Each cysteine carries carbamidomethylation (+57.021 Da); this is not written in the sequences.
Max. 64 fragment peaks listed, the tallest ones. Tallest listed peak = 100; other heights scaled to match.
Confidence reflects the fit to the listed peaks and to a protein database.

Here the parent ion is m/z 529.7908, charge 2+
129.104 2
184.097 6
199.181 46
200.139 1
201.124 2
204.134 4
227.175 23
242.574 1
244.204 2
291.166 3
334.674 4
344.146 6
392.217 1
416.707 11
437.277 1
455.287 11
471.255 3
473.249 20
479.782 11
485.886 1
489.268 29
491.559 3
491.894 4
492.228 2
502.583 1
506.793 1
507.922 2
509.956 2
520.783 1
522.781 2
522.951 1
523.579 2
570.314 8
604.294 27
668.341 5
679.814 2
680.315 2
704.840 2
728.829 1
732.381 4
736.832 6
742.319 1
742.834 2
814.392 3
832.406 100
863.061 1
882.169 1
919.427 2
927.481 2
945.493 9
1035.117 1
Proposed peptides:
  LIK(succ)DPTSGK (prob. 0.99)
Modified residues: succinylation on K3 | Intensity explained: 80% | From protein: Glycerol-3-phosphate dehydrogenase, mitochondrial (GUT2, P32191) | Protein positions: 250-258 | Taxon: Saccharomyces cerevisiae | Stretches of unproven order: G8-K9
Assigned peaks: y2 (204.134); y3 (291.166); y4 (392.217); y5 (489.268); y6 (604.294); y7 (832.406); y7^2+ (416.707); y8 (945.493); y8^2+ (473.249); b2 (227.175); b3 (455.287); b4 (570.314); y1-H2O (129.104); y5-H2O (471.255); y7-H2O (814.392); y8-H2O (927.481); b3-H2O (437.277); a2 (199.181); parent-H2O^2+ (520.783); int. K(succ)D (344.146)

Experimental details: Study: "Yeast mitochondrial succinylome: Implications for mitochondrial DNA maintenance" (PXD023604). Organism(s): Saccharomyces cerevisiae. The sample: material: mitochondria (mitoplasts); genotype: wild type; extract: anti-succinyllysine enrichment. The digest was prepared with trypsin. Instrument = LTQ Orbitrap Elite; fragmentation = HCD.